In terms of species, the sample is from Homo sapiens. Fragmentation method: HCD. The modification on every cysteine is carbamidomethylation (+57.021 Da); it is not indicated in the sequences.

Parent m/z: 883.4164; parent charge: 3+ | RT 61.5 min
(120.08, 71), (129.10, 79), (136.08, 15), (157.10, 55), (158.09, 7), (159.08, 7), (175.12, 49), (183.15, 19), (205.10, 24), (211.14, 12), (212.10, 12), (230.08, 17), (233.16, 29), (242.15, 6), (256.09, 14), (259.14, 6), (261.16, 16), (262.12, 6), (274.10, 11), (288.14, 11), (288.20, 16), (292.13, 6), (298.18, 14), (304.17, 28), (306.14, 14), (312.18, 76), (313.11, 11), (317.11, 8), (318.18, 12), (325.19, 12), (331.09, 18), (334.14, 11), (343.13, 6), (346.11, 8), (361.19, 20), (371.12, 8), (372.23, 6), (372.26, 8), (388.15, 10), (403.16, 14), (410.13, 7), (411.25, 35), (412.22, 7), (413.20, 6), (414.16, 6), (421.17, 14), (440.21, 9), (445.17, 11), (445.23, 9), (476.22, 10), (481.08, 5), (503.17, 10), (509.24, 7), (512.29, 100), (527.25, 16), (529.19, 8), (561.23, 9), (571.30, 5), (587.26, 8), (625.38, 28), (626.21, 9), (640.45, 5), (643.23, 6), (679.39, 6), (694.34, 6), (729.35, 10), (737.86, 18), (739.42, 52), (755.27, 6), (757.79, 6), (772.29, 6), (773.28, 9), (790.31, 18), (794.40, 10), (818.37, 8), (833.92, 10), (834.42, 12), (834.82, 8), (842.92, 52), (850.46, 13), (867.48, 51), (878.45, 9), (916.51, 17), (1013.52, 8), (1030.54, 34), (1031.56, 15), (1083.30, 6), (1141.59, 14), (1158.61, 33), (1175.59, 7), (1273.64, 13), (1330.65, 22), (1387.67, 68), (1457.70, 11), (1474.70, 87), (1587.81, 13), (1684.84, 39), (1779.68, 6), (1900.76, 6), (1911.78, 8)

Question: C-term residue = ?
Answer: Arginine [R].

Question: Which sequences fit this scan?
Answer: [+43.0058]-LFGTDGTDNPLSGGDQYQNITVHR
Confidence in the match: 99%
Lower-ranked matches: none found

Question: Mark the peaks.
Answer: 175.12 y1; 312.18 y2; 411.25 y3; 512.29 y4; 625.38 y5; 739.42 y6; 867.48 y7; 1030.54 y8; 1158.61 y9; 1330.65 y11; 1387.67 y12; 694.34 y12^2; 1474.70 y13; 737.86 y13^2; 794.40 y14^2; 1684.84 y15; 842.92 y15^2; 157.10 b1; 304.17 b2; 361.19 b3; 158.09 y1-NH3; 850.46 y7-NH3; 1013.52 y8-NH3; 1141.59 y9-NH3; 571.30 y9-NH3^2; 729.35 y13-NH3^2; 833.92 y15-H2O^2; 834.42 y15-NH3^2; 129.10 a1; 159.08 internal GT; 183.15 internal PL-CO; 205.10 internal FG; 211.14 internal PL; 212.10 internal NP; 230.08 internal DN; 256.09 internal GTD-H2O; 274.10 internal GTD; 288.14 internal FGT-H2O; 292.13 internal QY; 298.18 internal PLS; 306.14 internal FGT; 317.11 internal SGGD; 325.19 internal NPL; 388.15 internal GTDN; 412.22 internal NPLS; 421.17 internal FGTD; 440.21 internal DNPL; 527.25 internal PLSGGD; 120.08 F immonium; 136.08 Y immonium

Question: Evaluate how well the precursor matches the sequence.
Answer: Theoretical m/z = 883.4160, thus error = +0.4 ppm.

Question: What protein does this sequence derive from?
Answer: X-ray repair cross-complementing protein 5 (XRCC5, P13010), residues 58 to 81.

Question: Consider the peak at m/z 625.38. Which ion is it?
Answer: For m/z 625.38, the assignment is y5: the last 5 residues (ITVHR), charge 1+.

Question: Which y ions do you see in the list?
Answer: y1, y2, y3, y4, y5, y6, y7, y8, y9, y11, y12, y13, y14 and y15.